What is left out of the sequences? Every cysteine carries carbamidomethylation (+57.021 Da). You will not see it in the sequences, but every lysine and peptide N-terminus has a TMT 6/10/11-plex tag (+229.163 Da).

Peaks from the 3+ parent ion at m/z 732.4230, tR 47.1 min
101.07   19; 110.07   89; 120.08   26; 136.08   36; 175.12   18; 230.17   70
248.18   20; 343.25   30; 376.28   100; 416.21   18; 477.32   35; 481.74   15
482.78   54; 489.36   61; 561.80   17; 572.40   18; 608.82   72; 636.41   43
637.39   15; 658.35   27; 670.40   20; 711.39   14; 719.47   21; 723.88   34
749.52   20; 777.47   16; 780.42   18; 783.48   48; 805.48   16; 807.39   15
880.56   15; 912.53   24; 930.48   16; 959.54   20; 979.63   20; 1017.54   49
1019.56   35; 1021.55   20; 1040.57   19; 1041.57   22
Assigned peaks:
* 376.28 = y1 +K
* 489.36 = y2 +L
* 749.52 = y4 +LF
* 880.56 = y5 +M
* 979.63 = y6 +V
* 482.78 = b4++
* 608.82 = b6++ +HD
* 658.35 = b7++ +V
* 723.88 = b8++ +M
* 780.42 = b9++ +L
* 110.07 = imm H
* 120.08 = imm F
* 230.17 = tag ion
Top hit: FDKDHDVMLFLK (confident)
Formula: C94[13C]12H166N19[15N]3O25S
Calculated mass: 2194.2429 Da
Precursor error: +2.0 ppm
Cleavages seen: 7 of 11
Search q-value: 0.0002
From protein: Ubiquitin carboxyl-terminal hydrolase 7 (Usp7, Q4VSI4)
Protein positions: 680-691
Order not shown by the fragments: F1-D4, H5-D6

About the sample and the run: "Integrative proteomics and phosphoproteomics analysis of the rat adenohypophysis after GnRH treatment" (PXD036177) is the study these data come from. The material is from Rattus norvegicus. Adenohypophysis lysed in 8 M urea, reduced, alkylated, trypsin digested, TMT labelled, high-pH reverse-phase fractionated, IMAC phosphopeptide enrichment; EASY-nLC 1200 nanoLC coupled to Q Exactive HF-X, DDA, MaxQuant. The sample: material: adenohypophysis; multiplexed conditions: negative control and GnRH (gonadorelin) treated. Protease used: trypsin. Fragmentation = HCD.